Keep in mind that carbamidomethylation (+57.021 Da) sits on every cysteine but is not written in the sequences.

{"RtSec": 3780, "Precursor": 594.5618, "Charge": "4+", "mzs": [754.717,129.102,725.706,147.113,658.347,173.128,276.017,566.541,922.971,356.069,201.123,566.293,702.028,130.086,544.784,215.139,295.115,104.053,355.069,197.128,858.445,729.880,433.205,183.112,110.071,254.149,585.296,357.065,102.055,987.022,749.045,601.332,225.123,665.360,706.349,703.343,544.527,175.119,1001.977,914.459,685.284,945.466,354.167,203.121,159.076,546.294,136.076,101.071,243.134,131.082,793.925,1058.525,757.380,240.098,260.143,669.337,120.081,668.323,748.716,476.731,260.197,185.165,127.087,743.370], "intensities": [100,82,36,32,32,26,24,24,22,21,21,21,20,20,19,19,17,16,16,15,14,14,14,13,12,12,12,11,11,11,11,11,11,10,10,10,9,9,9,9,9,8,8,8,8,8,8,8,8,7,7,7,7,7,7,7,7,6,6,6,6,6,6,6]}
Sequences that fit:
1) ISAMKEEKEQLSAERQEQIK	0.99
PTMs: none | Theoretical neutral mass: 2374.2162 Da | Mass error: +0.8 ppm
Ion assignments: y1+ 147.11, y2+ 260.20, y9++ 544.78, y10++ 601.33, y11++ 665.36, y12++ 729.88, y13++ 793.93, y14++ 858.45, y15++ 922.97, y16++ 987.02, y16+++ 658.35, y17+++ 702.03, y18+++ 725.71, y19+++ 754.72, y19++++ 566.29, b2+ 201.12, b18++ 1058.53, y1-H2O+ 129.10, y1-NH3+ 130.09, y15-NH3++ 914.46, b2-H2O+ 183.11, b3-H2O+ 254.15, a2+ 173.13, SA-CO internal 131.08, SA internal 159.08, MK internal 260.14, immonium Q 101.07, immonium E 102.06, immonium M 104.05, y19++++ iso1 566.54

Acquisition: Source species: Homo sapiens. Experimental condition: strain: primary erythroid progenitor (CFU-E) cells; material: whole cell lysate; clinical group: healthy donor; treatment: unstimulated, growth factor deprived; method: label-free LC-MS/MS, Q Exactive. The peptides come from proteins digested with trypsin. The fragmentation method was HCD.